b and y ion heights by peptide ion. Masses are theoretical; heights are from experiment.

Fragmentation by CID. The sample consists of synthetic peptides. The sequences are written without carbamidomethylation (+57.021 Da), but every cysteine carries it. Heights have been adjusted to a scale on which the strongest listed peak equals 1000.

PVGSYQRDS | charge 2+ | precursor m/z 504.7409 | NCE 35
(812.3533,1000) "y7"
(452.2196,240) "b8 2+"
(197.1284,150) "b2"
(911.4218,110) "y8"
(668.2998,100) "y5"
(755.3318,70) "y6"
(254.1499,40) "b3"
(341.1819,40) "b4"
(377.1779,40) "y3"
(456.2145,40) "y8 2+"
(394.7061,20) "b7 2+"
(632.3038,20) "b6"
(334.6536,10) "y5 2+"
(406.6803,10) "y7 2+"

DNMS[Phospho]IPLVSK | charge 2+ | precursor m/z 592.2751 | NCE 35
(543.3501,1000) "y5"
(534.7616,160) "y9 2+"
(234.1448,60) "y2"
(823.4325,60) "y7"
(477.7401,50) "y8 2+"
(954.4730,40) "y8"
(230.0771,30) "b2"
(333.2133,30) "y3"
(361.1176,20) "b3"
(412.2199,20) "y7 2+"
(656.4341,20) "y6"
(1037.4374,20) "b9"
(528.1160,10) "b4"
(641.2001,10) "b5"

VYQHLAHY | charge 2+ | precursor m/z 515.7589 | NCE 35
(425.2219,1000) "b7 2+"
(640.3202,590) "y5"
(466.2247,450) "y7 2+"
(768.3787,350) "y6"
(641.3406,320) "b5"
(712.3777,220) "b6"
(319.1401,210) "y2"
(390.1772,210) "y3"
(503.2613,210) "y4"
(263.1390,180) "b2"
(384.6930,140) "y6 2+"
(391.1976,110) "b3"
(849.4366,100) "b7"
(182.0812,80) "y1"
(528.2565,60) "b4"
(931.4421,60) "y7"
(320.6637,50) "y5 2+"
(264.6319,20) "b4 2+"

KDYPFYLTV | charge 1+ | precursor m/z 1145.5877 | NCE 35
(927.4611,1000) "b7"
(1028.5088,520) "b8"
(814.3770,290) "b6"
(739.4025,270) "y6"
(902.4658,250) "y7"
(651.3137,80) "b5"
(407.1925,40) "b3"
(495.2813,20) "y4"
(1017.4928,20) "y8"
(504.2453,10) "b4"

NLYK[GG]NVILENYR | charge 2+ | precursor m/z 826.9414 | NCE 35
(694.3519,1000) "y5"
(713.3779,870) "y10 2+"
(807.4359,800) "y6"
(1020.5472,800) "y8"
(581.2678,590) "y4"
(769.9199,490) "y11 2+"
(452.2252,320) "y3"
(959.5309,310) "b7"
(1262.6852,310) "y9"
(906.5043,270) "y7"
(1072.6150,210) "b8"
(391.1976,170) "b3"
(846.4468,160) "b6"
(1201.6576,140) "b9"
(631.8462,120) "y9 2+"
(633.3355,120) "b4"
(1425.7485,100) "y10"
(338.1823,70) "y2"
(747.3784,50) "b5"
(1315.7004,40) "b10"
(1478.7638,40) "b11"
(601.3324,10) "b9 2+"

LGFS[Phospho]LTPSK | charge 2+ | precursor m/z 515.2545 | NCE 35
(331.1976,1000) "y3"
(432.2453,540) "y4"
(430.2017,500) "y7 2+"
(699.3113,180) "b6"
(916.4176,180) "y8"
(859.3961,150) "y7"
(458.7124,140) "y8 2+"
(712.3277,130) "y6"
(545.3293,120) "y5"
(171.1128,110) "b2"
(598.2637,80) "b5"
(883.3961,80) "b8"
(234.1448,70) "y2"
(318.1812,70) "b3"
(485.1796,70) "b4"
(273.1683,60) "y5 2+"
(796.3641,30) "b7"
(147.1128,20) "y1"
(216.6263,20) "y4 2+"

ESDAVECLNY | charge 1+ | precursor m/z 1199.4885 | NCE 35
(904.3717,1000) "b8"
(1018.4146,980) "b9"
(698.2814,360) "y5"
(569.2388,330) "y4"
(791.2876,300) "b7"
(983.4139,270) "y8"
(868.3869,200) "y7"
(797.3498,150) "y6"
(631.2570,140) "b6"
(502.2144,110) "b5"
(403.1460,80) "b4"
(409.2082,30) "y3"

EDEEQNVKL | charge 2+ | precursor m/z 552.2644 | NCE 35
(260.1969,1000) "y2"
(844.3319,394) "b7"
(473.3082,380) "y4"
(601.3668,253) "y5"
(486.7171,169) "b8 2+"
(359.2653,141) "y3"
(730.4094,141) "y6"
(859.4520,99) "y7"
(487.7431,70) "y8 2+"
(972.4269,56) "b8"
(430.2296,42) "y7 2+"
(631.2206,42) "b5"
(245.0768,28) "b2"
(374.1194,28) "b3"
(503.1620,28) "b4"
(745.2635,28) "b6"

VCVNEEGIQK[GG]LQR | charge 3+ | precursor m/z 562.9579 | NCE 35
(714.3837,1000) "y11 2+"
(794.3990,490) "y12 2+"
(664.8495,420) "y10 2+"
(786.4581,270) "y5"
(260.1064,200) "b2"
(543.3067,180) "y8 2+"
(416.2616,120) "y3"
(658.3995,120) "y4"
(478.7854,110) "y7 2+"
(303.1775,100) "y2"
(607.8280,90) "y9 2+"
(788.3243,80) "b7"
(393.7327,60) "y5 2+"
(359.1747,50) "b3"
(602.2603,50) "b5"
(175.1190,40) "y1"
(450.2747,30) "y6 2+"
(473.2177,30) "b4"
(731.3029,30) "b6"
(756.8774,30) "b12 2+"
(899.5421,30) "y6"
(956.5636,30) "y7"
(636.3061,20) "b10 2+"
(692.8481,20) "b11 2+"
(901.4084,10) "b8"
(1085.6062,10) "y8"

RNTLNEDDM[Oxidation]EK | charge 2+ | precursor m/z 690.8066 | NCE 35
(843.3955,1000) "b7"
(958.4225,833) "b8"
(538.2177,583) "y4"
(423.1908,333) "y3"
(1234.5005,333) "b10"
(728.3686,250) "b6"
(485.2831,167) "b4"
(599.3260,167) "b5"
(653.2447,167) "y5"
(1105.4579,167) "b9"

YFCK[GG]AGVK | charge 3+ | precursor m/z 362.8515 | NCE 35
(388.7078,1000) "y6 2+"
(421.1867,560) "b6 2+"
(462.2420,540) "y7 2+"
(303.2027,530) "y3"
(311.1390,500) "b2"
(374.2398,450) "y4"
(392.6760,290) "b5 2+"
(471.1697,260) "b3"
(308.6925,250) "y5 2+"
(147.1128,150) "y1"
(246.1812,80) "y2"
(470.7209,80) "b7 2+"
(357.1574,40) "b4 2+"
(616.3777,40) "y5"
(187.6235,10) "y4 2+"

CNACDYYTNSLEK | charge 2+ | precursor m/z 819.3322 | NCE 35
(854.4254,1000) "y7"
(691.3621,979) "y6"
(1132.5157,812) "y9"
(1292.5464,583) "y10"
(1017.4888,562) "y8"
(346.1180,521) "b3"
(1363.5835,521) "y11"
(476.2715,458) "y4"
(784.2389,458) "b6"
(590.3144,417) "y5"
(621.1755,375) "b5"
(947.3022,312) "b7"
(506.1486,250) "b4"
(739.3168,208) "y12 2+"
(566.7615,167) "y9 2+"
(427.7163,125) "y7 2+"
(275.0808,104) "b2"
(389.2395,104) "y3"
(1162.3928,104) "b9"
(276.1554,83) "y2"
(646.7768,83) "y10 2+"
(1491.5515,83) "b12"
(509.2480,62) "y8 2+"
(1048.3499,62) "b8"
(1249.4248,62) "b10"
(1362.5089,62) "b11"
(682.2953,42) "y11 2+"